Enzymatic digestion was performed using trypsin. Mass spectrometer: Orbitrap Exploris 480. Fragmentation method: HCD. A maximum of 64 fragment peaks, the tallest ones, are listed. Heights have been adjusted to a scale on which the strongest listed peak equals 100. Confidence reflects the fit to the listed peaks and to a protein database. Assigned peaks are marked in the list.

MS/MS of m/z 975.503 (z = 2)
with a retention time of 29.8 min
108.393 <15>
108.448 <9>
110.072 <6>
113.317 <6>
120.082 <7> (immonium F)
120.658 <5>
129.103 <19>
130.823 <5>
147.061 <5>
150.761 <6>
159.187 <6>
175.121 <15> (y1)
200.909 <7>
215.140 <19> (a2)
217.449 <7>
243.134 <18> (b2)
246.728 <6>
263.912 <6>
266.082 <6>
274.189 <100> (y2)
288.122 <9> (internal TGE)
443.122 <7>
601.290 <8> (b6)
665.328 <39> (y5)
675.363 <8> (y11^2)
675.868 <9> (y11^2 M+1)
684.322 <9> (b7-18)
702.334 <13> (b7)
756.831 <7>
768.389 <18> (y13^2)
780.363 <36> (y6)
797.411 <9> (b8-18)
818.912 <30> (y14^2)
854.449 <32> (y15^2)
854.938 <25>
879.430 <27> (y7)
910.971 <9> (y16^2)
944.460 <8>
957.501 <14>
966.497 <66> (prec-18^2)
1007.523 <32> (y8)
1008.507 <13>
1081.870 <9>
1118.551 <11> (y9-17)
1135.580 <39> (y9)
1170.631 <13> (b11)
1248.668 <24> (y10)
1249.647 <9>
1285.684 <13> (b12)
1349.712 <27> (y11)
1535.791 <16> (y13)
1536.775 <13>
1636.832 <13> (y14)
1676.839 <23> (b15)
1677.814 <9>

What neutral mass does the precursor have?
From (m/z − 1.00728) × 2 we get 1948.991 Da.

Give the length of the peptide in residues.
Its length is 17 residues.

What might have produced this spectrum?
ELATGETLQKVDFEDVR [99%]

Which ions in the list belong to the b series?
b2, b6, b7, b11, b12 and b15.

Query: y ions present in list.
y1, y2, y5, y6, y7, y8, y9, y10, y11, y13, y14, y15 and y16.